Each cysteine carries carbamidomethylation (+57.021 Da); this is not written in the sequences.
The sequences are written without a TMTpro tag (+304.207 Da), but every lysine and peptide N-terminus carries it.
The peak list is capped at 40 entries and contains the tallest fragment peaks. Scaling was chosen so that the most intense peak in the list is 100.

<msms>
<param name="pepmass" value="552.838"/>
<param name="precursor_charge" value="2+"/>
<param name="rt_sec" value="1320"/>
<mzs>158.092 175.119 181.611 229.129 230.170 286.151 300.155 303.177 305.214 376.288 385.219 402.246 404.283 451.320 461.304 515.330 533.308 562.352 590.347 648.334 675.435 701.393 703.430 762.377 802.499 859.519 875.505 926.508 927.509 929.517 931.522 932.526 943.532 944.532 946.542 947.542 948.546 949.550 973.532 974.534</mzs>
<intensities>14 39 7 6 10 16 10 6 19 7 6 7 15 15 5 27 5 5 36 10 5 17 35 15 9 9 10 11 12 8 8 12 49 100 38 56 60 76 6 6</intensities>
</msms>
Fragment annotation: 158.092 y1-NH3 | 175.119 y1 | 229.129 y2-NH3 | 286.151 y3-NH3 | 300.155 GEL internal | 303.177 y3 | 305.214 whole tag | 376.288 a1 | 385.219 y4-NH3 | 402.246 y4 | 404.283 b1 | 461.304 b2 | 515.330 y5 | 562.352 a3 | 590.347 b3 | 675.435 a4 | 701.393 y7 | 703.430 b4 | 802.499 b5 | 859.519 b6
Putative peptide: VGELVGAR, probability 99%
Modified residues: only the fixed ones; Formula: C42[13C]7H86N12[15N]2O14; Monoisotopic mass: 1103.6623 Da; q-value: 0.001; Protein's organism: Homo sapiens; Termini: one end was not made by the enzyme

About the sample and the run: Sample source (organism): Homo sapiens. Recorded for this sample: material: Merkel cell carcinoma cells. The proteins underwent trypsin digestion. Fragmentation was carried out by HCD, with Orbitrap Eclipse as the instrument.